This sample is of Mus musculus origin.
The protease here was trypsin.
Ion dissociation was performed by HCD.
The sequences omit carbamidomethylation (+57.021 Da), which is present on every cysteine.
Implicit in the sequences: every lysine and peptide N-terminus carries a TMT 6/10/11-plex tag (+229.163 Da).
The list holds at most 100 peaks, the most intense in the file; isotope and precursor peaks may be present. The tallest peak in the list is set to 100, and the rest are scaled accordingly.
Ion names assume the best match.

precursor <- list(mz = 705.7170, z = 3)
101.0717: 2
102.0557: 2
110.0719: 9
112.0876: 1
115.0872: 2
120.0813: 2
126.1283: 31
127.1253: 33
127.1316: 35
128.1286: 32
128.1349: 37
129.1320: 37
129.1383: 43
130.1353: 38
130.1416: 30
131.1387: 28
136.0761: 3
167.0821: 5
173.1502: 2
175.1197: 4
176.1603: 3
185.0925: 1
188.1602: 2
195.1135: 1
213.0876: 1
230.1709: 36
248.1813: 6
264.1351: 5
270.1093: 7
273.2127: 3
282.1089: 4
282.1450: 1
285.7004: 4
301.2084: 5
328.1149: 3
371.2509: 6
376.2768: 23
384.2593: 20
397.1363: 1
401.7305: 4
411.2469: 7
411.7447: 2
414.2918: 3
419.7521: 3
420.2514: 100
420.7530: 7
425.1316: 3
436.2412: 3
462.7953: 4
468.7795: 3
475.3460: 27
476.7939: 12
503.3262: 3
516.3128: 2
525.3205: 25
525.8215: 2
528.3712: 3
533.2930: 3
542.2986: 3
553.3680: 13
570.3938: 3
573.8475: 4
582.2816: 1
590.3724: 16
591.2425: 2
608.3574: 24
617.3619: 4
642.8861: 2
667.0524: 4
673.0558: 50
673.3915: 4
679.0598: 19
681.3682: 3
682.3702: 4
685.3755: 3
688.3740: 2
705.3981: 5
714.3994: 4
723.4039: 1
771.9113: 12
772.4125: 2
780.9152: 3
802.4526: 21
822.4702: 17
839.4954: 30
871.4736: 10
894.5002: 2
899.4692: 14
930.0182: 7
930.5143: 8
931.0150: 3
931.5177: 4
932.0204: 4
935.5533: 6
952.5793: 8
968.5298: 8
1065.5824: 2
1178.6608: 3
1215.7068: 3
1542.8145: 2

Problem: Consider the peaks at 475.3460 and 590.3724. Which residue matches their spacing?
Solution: The spacing comes out at 115.0264. That corresponds to aspartate (D), residue mass 115.0269.

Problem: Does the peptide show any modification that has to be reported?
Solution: Yes, specifically phosphorylation on S10.

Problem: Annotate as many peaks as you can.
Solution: 376.2768 y(1) +K, 475.3460 y(2) +V, 590.3724 y(3) +D, 802.4526 y(5) +PD, 401.7305 y(5)²⁺, 582.2816 y(8)²⁺ +PPS[+79.9663], 301.2084 b(1) +A, 414.2918 b(2) +L, 570.3938 b(3) +R, 285.7004 b(3)²⁺, 839.4954 b(6) +PGD, 420.2514 b(6)²⁺, 952.5793 b(7) +L, 476.7939 b(7)²⁺, 525.3205 b(8)²⁺ +P, 573.8475 b(9)²⁺ +P, 688.3740 y(4)-NH3, 871.4736 y(6)-H3PO4, 436.2412 y(6)-H3PO4²⁺, 968.5298 y(7)-H3PO4, 1065.5824 y(8)-H3PO4, 533.2930 y(8)-H3PO4²⁺, 1178.6608 y(9)-H3PO4, 553.3680 b(3)-NH3, 822.4702 b(6)-NH3, 411.2469 b(6)-H2O²⁺, 935.5533 b(7)-NH3, 516.3128 b(8)-H2O²⁺, 1215.7068 b(10)-H3PO4, 608.3574 b(10)-H3PO4²⁺, 714.3994 b(12)-H3PO4²⁺, 1542.8145 b(13)-H3PO4, 771.9113 b(13)-H3PO4²⁺, 273.2127 a(1), 673.0558 parent-H3PO4³⁺, 185.0925 internal-PD-CO, 195.1135 internal-PP, 213.0876 internal-PD, 270.1093 internal-PGD, 328.1149 internal-PDD, 112.0876 immonium R-NH3, 230.1709 whole tag, 126.1283 reporter, 127.1253 reporter, 127.1316 reporter, 128.1286 reporter, 128.1349 reporter, 129.1320 reporter, 129.1383 reporter, 130.1353 reporter, 130.1416 reporter, 131.1387 reporter, 411.7447 b(6)-H2O²⁺+i, 420.7530 b(6)²⁺+i, 525.8215 b(8)²⁺+i, 673.3915 parent-H3PO4³⁺+i, 772.4125 b(13)-H3PO4²⁺+i

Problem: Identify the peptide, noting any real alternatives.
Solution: ALRPGDLPPS[+79.9663]PDDVK
How sure: almost certain, 99%

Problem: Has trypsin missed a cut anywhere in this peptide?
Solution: None present.

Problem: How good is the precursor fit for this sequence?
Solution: Calc. m/z 705.7132, error +5.3 ppm.

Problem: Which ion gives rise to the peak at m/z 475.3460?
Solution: The ion observed at m/z 475.3460 is y(2). It represents the last 2 residues (VK), charge 1+.